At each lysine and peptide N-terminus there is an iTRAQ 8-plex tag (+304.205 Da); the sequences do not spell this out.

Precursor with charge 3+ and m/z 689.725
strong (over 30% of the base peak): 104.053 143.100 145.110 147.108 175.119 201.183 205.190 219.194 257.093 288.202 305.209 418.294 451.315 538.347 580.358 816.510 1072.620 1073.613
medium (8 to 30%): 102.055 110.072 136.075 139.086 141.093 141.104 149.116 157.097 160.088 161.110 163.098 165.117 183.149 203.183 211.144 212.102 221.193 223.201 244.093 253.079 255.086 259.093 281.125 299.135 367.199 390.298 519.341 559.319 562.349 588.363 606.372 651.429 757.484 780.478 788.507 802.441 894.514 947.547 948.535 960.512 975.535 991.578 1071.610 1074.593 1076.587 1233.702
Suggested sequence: ITSPLMEPNSIEK
Estimated confidence: confident
Other possibilities: none found
PTMs: only the fixed ones
Calculated monoisotopic mass: 2066.1543 Da
Bonds covered: 10 of 12
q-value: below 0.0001
Residues whose order the peaks leave open: P4-L5, S10-I11
Labelled peaks: 451.315 is y1 | 418.294 is b1 | 580.358 is y2 | 816.510 is b5 | 104.053 is immonium M | 305.209 is cleaved tag | 606.372 is b3 | 1076.587 is b7 | 299.135 is int(PNS) | 281.125 is int(PNS-18) | 562.349 is y2-18 | 780.478 is y4 | 588.363 is b3-18 | 102.055 is immonium E | 519.341 is b2 | 947.547 is b6 | 390.298 is a1 | 894.514 is y5

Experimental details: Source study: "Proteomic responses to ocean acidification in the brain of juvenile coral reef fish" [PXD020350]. Organism(s): Acanthochromis polyacanthus. Experimental condition: material: whole brain; time: juvenile, 5 weeks old; extract: protein, tryptic peptides, SCX fractionated; mixed channels: control and elevated CO2 (short-term, long-term, inter-generational) for sensitive and tolerant parental phenotypes. The peptides come from proteins digested with trypsin. Spectra were acquired on Q Exactive HF.